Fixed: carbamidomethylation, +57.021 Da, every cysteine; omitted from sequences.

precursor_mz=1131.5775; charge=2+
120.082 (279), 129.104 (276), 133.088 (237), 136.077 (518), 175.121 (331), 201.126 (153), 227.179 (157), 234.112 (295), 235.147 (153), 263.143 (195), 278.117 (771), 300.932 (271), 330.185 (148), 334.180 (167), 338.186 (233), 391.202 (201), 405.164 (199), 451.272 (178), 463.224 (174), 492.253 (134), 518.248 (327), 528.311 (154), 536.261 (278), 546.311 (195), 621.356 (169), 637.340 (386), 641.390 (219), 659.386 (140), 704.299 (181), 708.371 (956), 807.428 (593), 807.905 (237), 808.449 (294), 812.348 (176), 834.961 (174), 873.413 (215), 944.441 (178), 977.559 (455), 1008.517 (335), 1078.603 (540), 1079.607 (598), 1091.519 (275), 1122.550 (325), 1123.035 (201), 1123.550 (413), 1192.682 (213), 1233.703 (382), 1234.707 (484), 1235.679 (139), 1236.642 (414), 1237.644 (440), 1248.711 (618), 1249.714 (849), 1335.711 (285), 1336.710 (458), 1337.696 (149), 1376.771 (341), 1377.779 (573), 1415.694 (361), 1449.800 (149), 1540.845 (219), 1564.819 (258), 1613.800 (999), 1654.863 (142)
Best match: LSFMGLPTPNIFAGGENFHGR - probable, 90%
PTMs: none
Precursor error: +15.6 ppm
Explained intensity: 17%
Precursor neutral mass: 2261.140 Da
Residues whose order the peaks leave open: L1-S2, F3-G5, P7-T8, P9-I11, G14-G20
Fragment assignments:
ion	m/z
imm(F)	120.082
y1	175.121
b2	201.126
b3-18	330.185
b5-18	518.248
b5	536.261
y8	873.413
y9	944.441
y10	1091.519
y13	1415.694
y15	1613.800
Likely co-fragmented peptide: YNLTDNYQGLTGLVAGELYR/2 at m/z 1130.57, with b2 278.117, y2 338.186, b3 391.202, y3 451.272, b4 492.253, y5 637.340, y9 977.559, y10 1078.603, y12 1248.711, y13 1376.771

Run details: Experimental condition: material: bacterial cells; medium: meat simulation medium; time: exponential growth phase. Enzymatic digestion was performed using trypsin. Mass spectrometer: Q Exactive HF-X. Fragmentation method: HCD.